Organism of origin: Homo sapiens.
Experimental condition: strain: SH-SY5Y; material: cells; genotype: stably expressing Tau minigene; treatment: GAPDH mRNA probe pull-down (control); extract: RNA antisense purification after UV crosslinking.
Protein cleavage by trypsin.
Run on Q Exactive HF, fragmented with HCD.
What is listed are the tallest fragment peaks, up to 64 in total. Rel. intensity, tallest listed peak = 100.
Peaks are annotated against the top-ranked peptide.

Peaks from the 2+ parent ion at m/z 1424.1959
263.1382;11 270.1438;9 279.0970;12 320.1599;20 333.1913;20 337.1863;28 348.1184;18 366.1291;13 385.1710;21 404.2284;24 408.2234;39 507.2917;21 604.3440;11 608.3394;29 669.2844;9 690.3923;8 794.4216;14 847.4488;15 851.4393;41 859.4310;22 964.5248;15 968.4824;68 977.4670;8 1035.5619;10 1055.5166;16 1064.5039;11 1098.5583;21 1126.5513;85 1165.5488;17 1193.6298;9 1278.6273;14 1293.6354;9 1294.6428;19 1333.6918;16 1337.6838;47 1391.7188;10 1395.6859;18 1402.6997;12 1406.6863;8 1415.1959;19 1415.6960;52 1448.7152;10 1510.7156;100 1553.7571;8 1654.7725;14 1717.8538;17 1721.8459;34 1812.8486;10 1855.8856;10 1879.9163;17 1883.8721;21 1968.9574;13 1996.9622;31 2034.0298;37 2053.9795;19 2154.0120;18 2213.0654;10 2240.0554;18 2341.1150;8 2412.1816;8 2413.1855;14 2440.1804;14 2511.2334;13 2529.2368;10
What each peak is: {"337.1863": "y2 +W(kyn)K", "408.2234": "y3 +A", "507.2917": "y4 +V", "608.3394": "y5 +T", "794.4216": "y6 +W", "851.4393": "y7 +G", "964.5248": "y8 +L", "1035.5619": "y9 +A", "1193.6298": "y11 +GT", "1337.6838": "y13 +GS", "1553.7571": "y15 +TD", "1721.8459": "y17 +PA", "1879.9163": "y19 +SA", "263.1382": "b2 +YV", "690.3923": "b6", "968.4824": "b8 +YD", "1055.5166": "b9 +S", "1126.5513": "b10 +A", "1294.6428": "b12 +PA", "1395.6859": "b13 +T", "1510.7156": "b14 +D", "1654.7725": "b16 +GS", "1812.8486": "b18 +GT", "1883.8721": "b19 +A", "1996.9622": "b20 +L", "2053.9795": "b21 +G", "2240.0554": "b22 +W", "2341.1150": "b23 +T", "2440.1804": "b24 +V", "2511.2334": "b25 +A", "320.1599": "y2-NH3", "1098.5583": "a10", "1855.8856": "a19", "1968.9574": "a20", "2412.1816": "a24", "1415.1959": "prec-H2O^2+", "1415.6960": "prec-NH3^2+", "270.1438": "internal PAT", "279.0970": "internal YD", "348.1184": "internal YDS-H2O", "366.1291": "internal YDS", "385.1710": "internal PATD", "2413.1855": "a24 M+1"}
Likeliest peptide: YVLTGRYDSAPATDGSGTALGWTVAW(kyn)K
Probability: 90%
Other possibilities: none
Chemical formula: C128H191N33O41 | Explained intensity: 77% | Bond coverage: 17 of 26 | Protein: Streptavidin (P22629)